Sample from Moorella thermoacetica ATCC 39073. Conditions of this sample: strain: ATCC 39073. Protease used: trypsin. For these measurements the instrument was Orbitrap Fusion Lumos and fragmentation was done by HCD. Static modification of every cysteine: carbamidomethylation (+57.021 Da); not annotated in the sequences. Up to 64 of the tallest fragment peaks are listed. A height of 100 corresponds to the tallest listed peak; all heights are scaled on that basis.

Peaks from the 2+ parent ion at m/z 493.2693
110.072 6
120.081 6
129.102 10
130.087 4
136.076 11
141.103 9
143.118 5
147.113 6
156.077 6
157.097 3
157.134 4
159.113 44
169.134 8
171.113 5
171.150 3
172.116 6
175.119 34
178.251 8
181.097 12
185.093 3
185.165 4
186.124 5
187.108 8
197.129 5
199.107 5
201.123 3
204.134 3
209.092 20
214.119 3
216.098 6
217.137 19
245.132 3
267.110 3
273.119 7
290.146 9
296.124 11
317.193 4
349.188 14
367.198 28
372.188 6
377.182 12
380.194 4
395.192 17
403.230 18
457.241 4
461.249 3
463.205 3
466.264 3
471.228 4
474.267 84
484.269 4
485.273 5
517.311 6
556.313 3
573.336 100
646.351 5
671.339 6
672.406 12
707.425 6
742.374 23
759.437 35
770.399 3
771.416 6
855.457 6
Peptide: EPSVVALDR
Confidence in the match: 0.99
Modified residues: none
Molecular formula: C42H72N12O15
Intensity explained: 59%
Bond coverage: 7 of 8
Neutral mass: 984.524 Da
Annotated peaks:
mz,ion
175.119,y1
290.146,y2
403.230,y3
474.267,y4
573.336,y5
672.406,y6
759.437,y7
273.119,y2-NH3
457.241,y4-NH3
556.313,y5-NH3
209.092,b2-H2O
296.124,b3-H2O
395.192,b4-H2O
199.107,a2
484.269,precursor-H2O(2+)
143.118,int. VA-CO
157.097,int. PS-CO
159.113,int. SV-CO
171.113,int. VA
185.093,int. PS
187.108,int. SV